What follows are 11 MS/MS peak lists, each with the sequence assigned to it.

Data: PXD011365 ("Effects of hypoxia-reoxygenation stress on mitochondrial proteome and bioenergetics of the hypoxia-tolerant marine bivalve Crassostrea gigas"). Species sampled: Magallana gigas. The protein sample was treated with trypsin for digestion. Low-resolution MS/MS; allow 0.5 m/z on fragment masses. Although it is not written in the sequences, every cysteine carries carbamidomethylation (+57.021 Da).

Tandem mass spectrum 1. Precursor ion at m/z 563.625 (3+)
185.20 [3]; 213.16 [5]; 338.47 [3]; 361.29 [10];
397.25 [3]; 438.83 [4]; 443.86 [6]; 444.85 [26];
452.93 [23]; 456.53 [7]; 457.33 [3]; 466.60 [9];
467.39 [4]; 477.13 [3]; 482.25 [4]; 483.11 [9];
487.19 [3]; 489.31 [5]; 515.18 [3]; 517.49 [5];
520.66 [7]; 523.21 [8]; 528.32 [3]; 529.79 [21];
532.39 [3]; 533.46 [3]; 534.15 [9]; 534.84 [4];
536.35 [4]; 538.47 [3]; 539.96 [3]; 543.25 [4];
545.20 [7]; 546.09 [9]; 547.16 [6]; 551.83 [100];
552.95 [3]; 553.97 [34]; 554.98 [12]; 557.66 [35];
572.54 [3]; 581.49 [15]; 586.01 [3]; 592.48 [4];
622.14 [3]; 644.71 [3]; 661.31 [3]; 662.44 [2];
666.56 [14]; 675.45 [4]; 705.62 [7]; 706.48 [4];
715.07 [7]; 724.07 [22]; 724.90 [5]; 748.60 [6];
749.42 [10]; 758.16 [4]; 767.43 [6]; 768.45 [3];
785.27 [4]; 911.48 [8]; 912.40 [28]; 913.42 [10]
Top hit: ELDGIKEAGTWKGER (confident, 99%)
Intensity explained: 30% | Bond coverage: 8 of 14 | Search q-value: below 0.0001
Fragment annotation: y3 361.29, y12 3+ 444.85, y8 2+ 452.93, y13 3+ 483.11, y4 489.31, y9 2+ 517.49, b5 528.32, parent-H2O 3+ 557.66, y10 2+ 581.49, y12 2+ 666.56, y5 675.45, y13 2+ 724.07, b7 785.27

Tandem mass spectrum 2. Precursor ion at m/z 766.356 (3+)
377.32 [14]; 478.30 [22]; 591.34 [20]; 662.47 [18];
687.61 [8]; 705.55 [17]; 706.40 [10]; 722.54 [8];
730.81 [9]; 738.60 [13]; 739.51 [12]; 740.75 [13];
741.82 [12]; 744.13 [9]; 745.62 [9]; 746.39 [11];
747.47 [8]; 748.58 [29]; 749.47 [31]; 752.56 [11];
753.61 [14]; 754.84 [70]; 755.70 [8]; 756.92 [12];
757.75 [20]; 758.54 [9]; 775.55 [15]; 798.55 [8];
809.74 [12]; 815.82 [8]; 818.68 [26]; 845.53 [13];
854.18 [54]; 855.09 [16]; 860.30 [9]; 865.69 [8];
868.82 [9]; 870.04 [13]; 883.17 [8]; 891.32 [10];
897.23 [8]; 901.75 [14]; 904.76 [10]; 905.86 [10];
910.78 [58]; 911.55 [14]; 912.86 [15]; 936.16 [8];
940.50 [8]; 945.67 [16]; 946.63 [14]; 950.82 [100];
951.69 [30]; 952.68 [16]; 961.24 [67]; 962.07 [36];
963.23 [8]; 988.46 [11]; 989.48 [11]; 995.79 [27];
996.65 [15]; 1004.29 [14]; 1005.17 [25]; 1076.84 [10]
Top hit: NLSMKDDDETEMIIALTSDR (fairly confident, 90%)
Intensity explained: 27% | Bond coverage: 6 of 19 | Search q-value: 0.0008
Fragment annotation: y3 377.32, y4 478.30, y5 591.34, y6 662.47, b12 2+ 705.55, y7 775.55, b14 2+ 818.68, b15 2+ 854.18, b16 2+ 910.78, b17 2+ 961.24

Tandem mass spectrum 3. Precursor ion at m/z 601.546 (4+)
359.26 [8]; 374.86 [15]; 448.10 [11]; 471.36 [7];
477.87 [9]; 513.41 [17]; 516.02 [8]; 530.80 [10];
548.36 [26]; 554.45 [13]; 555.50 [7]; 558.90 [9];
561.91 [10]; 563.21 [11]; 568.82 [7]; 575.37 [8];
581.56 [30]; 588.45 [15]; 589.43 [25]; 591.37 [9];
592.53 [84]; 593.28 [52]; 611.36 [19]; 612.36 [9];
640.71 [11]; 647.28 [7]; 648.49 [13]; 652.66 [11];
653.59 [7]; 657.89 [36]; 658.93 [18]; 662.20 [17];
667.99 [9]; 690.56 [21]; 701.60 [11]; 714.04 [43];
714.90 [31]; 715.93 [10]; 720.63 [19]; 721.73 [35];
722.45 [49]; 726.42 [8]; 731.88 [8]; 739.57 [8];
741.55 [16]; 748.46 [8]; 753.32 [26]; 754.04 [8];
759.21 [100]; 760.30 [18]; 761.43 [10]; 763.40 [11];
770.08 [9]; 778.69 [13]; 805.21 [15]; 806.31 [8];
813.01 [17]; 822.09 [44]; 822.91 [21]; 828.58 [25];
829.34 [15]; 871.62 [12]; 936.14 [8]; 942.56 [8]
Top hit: KDGTMEVSQIDHSAVGHYISTK (confident, 99%)
Intensity explained: 29% | Bond coverage: 8 of 21 | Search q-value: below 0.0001
Fragment annotation: y6 2+ 374.86, y4 or b12 3+ 448.10, y16 3+ 581.56, y5 611.36, y5 isotope 612.36, y12 2+ 657.89, b6 662.20, y6 748.46, y21 3+ 759.21, y14 2+ 778.69, y15 2+ 822.09, b16 2+ 828.58, y16 2+ 871.62, y17 2+ 936.14

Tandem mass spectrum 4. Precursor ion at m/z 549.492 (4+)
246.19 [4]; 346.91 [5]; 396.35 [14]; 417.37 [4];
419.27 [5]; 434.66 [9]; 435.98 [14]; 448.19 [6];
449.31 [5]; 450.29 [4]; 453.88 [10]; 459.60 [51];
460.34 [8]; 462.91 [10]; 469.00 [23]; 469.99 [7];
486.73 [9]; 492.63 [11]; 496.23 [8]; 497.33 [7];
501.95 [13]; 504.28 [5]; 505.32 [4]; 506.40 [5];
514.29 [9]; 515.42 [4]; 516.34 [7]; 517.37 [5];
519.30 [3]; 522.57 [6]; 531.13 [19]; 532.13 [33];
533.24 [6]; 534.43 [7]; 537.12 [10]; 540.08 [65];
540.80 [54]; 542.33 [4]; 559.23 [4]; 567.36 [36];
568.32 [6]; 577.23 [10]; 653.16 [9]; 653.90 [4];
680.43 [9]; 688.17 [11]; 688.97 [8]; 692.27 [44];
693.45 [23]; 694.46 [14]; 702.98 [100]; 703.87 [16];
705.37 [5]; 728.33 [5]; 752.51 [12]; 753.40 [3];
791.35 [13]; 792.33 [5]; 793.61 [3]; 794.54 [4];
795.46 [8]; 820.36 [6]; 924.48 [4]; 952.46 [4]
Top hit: LKHDDSDNAHDGVVDEKADD (confident, 99%)
Intensity explained: 42% | Bond coverage: 7 of 19 | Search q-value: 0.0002
Fragment annotation: y7 2+ 396.35, b12 3+ 435.98, y4 448.19, b13 3+ 469.00, y10 2+ 532.13, y5-H2O 559.23, b10 2+ 567.36, y5 577.23, b12 2+ 653.16, b19 3+ 688.17, y6 692.27, y6 isotope 693.45, b13 2+ 702.98, b14 2+ 752.51, y7 791.35, y7 isotope 792.33

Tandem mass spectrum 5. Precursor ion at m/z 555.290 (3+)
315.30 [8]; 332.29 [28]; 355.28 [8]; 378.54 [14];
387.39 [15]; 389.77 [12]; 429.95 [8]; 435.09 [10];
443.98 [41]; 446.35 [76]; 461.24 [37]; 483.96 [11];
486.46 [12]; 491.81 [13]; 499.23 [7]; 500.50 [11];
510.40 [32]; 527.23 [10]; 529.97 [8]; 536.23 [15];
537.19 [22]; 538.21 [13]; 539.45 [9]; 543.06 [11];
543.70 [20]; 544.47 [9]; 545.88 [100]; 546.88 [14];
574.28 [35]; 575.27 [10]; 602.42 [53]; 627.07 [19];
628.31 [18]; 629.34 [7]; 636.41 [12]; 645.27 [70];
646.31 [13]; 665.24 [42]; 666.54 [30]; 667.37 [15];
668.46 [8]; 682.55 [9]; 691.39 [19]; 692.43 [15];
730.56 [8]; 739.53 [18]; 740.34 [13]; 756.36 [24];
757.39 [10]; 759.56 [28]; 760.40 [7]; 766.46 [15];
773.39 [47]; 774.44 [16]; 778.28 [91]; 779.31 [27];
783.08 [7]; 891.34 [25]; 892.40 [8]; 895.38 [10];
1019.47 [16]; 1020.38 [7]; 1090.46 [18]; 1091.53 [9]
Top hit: VIM[Oxidation]TLLSDNLSEGQK (fairly confident, 90%)
Intensity explained: 25% | Bond coverage: 3 of 14 | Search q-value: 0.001
Fragment annotation: y3-NH3 315.30, y3 or a3 332.29, y4 or b4 461.24, y10 2+ 545.88, b5 574.28, b5 isotope 575.27, y11 2+ or b11 2+ 602.42, b14 2+ 759.56, y14 2+ 783.08, y10 1090.46, y10 isotope 1091.53

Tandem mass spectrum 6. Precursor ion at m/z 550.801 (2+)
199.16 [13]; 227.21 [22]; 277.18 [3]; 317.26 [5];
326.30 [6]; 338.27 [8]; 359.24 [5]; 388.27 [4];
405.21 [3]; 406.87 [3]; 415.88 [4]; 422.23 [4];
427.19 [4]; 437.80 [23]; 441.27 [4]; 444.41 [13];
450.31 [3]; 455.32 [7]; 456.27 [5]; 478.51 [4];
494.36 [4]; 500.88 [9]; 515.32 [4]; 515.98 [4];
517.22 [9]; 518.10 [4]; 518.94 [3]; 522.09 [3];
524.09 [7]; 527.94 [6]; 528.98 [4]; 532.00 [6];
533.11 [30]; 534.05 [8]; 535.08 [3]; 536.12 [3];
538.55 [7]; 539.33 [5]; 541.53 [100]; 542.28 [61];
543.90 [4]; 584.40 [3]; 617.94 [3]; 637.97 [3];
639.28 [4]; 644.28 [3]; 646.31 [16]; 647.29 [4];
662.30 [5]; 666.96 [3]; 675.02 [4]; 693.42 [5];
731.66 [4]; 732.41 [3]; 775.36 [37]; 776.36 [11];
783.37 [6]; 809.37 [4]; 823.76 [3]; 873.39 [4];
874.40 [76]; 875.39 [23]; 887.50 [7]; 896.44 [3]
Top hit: ILVEEENVR (confident, 99%)
Intensity explained: 54% | Bond coverage: 5 of 8 | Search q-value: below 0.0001
Fragment annotation: a2 199.16, b2 227.21, b3 326.30, y3 388.27, y7 2+ 437.80, b4 455.32, y4 517.22, y4 isotope 518.10, parent-H2O 2+ 541.53, b5 584.40, y5 646.31, y5 isotope 647.29, y6 775.36, y6 isotope 776.36, b7-H2O 809.37, y7 874.40, y7 isotope 875.39

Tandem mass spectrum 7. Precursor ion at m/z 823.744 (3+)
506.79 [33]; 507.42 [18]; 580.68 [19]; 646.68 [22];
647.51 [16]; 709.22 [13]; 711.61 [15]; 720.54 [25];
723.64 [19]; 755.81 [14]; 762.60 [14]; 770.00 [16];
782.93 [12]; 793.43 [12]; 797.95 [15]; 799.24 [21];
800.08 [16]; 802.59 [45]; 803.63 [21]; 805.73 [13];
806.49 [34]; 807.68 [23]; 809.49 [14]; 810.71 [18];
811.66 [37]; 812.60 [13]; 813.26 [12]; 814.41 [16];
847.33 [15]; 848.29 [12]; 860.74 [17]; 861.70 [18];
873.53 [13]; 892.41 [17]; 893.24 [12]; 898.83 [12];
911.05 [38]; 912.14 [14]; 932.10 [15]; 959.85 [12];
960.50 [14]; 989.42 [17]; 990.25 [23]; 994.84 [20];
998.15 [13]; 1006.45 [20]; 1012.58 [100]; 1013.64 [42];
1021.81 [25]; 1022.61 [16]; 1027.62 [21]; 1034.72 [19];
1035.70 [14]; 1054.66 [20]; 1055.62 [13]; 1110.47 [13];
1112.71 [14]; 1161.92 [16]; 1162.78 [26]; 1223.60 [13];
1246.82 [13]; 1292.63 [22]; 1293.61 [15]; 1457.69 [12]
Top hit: ELFTDADNFGISFPLDLDVNVK (fairly confident, 90%)
Intensity explained: 29% | Bond coverage: 7 of 21 | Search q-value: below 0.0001
Fragment annotation: y9 2+ 506.79, y13 2+ 709.22, b13-H2O 2+ 720.54, y7 802.59, y7 isotope 803.63, y18 2+ 990.25, y9 1012.58, y9 isotope 1013.64, b10 1110.47, b20 2+ 1112.71, b11 1223.60, y11 1246.82, b13 1457.69

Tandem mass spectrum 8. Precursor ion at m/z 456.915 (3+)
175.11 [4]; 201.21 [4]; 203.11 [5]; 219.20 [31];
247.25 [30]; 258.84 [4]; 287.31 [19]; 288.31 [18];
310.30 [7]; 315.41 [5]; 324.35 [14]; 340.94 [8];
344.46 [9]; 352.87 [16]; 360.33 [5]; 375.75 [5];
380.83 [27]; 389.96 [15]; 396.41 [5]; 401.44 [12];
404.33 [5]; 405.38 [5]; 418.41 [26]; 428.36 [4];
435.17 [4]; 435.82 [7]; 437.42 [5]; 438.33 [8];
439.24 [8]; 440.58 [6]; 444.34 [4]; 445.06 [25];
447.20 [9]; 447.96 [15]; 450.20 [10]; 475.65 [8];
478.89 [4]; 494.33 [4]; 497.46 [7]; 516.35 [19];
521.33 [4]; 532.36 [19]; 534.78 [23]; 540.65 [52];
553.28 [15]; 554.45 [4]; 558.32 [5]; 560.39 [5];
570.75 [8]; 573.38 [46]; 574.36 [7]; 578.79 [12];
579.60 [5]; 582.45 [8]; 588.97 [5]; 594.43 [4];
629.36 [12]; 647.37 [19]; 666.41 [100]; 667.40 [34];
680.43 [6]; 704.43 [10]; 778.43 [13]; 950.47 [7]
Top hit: EVVHLSMGDILR (confident, 99%)
Intensity explained: 34% | Bond coverage: 8 of 11 | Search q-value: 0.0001
Fragment annotation: y1 175.11, y4 2+ 258.84, y5 2+ 287.31, y2 288.31, b3-H2O 310.30, b6-H2O 2+ 324.35, y6 2+ 352.87, b7-H2O 2+ 389.96, y7 2+ 396.41, y3 401.44, b8-H2O 2+ 418.41, y4 516.35, y9 2+ 521.33, b10-H2O 2+ 532.36, b5-H2O 560.39, y5 573.38, y5 isotope 574.36, b6-H2O 647.37, y6 704.43, b7-H2O 778.43, b9-H2O 950.47

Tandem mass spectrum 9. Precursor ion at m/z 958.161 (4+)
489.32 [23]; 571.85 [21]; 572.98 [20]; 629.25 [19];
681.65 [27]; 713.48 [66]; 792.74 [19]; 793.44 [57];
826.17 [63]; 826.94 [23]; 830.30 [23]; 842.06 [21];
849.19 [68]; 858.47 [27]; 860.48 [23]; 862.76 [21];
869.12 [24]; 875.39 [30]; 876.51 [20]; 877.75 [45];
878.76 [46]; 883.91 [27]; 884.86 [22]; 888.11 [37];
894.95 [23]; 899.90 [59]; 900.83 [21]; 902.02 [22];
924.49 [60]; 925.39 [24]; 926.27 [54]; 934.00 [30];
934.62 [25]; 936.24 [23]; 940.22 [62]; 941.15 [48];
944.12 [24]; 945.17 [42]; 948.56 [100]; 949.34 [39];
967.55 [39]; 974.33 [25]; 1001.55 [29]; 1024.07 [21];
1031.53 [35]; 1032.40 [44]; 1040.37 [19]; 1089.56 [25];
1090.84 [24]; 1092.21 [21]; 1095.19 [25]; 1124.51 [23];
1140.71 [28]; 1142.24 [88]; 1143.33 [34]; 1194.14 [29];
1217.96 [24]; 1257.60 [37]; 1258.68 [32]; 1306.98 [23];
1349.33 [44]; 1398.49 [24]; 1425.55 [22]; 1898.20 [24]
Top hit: AAPPADQAAMDTQEGEGQQPADPQPADPAVEEQGM[Oxidation]EH (fairly confident, 90%)
Intensity explained: 33% | Bond coverage: 11 of 36 | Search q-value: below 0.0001
Fragment annotation: y4 489.32, y10 2+ 571.85, y11 2+ 629.25, y13 2+ 713.48, b9 793.44, y15 2+ 826.17, y7 875.39, y7 isotope 876.51, b10 924.49, b10 isotope 925.39, b19-H2O 2+ 940.22, y18 2+ 967.55, y8 974.33, b21-H2O 2+ 1024.07, y19 2+ 1031.53, b22 2+ 1090.84, b24-H2O 2+ 1194.14, y11 1257.60, y11 isotope 1258.68, y13 1425.55

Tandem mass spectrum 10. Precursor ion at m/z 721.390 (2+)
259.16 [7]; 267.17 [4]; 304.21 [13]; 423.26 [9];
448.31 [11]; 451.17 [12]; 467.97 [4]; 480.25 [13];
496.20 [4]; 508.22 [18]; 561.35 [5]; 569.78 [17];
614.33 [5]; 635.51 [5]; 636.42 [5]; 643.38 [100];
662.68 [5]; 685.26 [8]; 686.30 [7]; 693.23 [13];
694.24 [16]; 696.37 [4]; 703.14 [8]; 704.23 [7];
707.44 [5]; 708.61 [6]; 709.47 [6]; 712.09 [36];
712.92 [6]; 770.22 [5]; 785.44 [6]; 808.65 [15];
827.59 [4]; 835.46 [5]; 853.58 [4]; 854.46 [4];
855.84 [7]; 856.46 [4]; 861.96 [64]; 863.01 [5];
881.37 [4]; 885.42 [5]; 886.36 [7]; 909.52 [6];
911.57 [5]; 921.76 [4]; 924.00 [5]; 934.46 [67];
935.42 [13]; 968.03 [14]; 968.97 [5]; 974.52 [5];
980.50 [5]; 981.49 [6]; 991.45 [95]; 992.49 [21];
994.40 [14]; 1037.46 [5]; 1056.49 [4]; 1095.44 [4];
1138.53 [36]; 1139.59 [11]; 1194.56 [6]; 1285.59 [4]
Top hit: GVFFGPEFITVTK (confident, 99%)
Intensity explained: 64% | Bond coverage: 9 of 12 | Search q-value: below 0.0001
Fragment annotation: b3 304.21, a4 423.26, y4 448.31, b4 451.17, a5 480.25, y9 2+ 496.20, b5 508.22, y5 561.35, y10 2+ 569.78, y11 2+ 643.38, y12 2+ 693.23, parent-H2O 2+ 712.09, b8 881.37, y8 934.46, y8 isotope 935.42, y9-NH3 974.52, y9 991.45, y9 isotope 992.49, b9 994.40, b10 1095.44, y10 1138.53, y10 isotope 1139.59, b11 1194.56, y11 1285.59

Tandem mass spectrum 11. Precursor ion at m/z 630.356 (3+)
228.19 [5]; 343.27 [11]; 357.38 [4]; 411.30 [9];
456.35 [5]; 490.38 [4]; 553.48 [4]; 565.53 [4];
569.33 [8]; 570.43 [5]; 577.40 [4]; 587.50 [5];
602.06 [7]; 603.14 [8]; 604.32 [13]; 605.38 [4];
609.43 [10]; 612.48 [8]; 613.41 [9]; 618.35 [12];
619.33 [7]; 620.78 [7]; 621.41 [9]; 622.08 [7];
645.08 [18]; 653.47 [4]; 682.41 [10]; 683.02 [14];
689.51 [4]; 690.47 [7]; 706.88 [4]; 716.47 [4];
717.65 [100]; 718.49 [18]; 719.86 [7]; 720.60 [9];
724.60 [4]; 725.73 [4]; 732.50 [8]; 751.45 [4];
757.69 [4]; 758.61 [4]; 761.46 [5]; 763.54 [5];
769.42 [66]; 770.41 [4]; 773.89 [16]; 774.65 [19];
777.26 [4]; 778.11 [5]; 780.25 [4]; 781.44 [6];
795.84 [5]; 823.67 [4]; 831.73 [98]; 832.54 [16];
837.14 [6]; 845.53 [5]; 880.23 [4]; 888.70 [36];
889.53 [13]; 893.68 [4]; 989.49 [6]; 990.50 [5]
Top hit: INDLPQLHILYPDIPK (confident, 98%)
Intensity explained: 41% | Bond coverage: 9 of 15 | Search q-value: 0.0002
Fragment annotation: b2 228.19, b3 343.27, y3 357.38, b4 456.35, b5 553.48, y5 569.33, y12 2+ 717.65, y6 732.50, y13 2+ 773.89, y14 2+ 831.73, y7 845.53, y15 2+ 888.70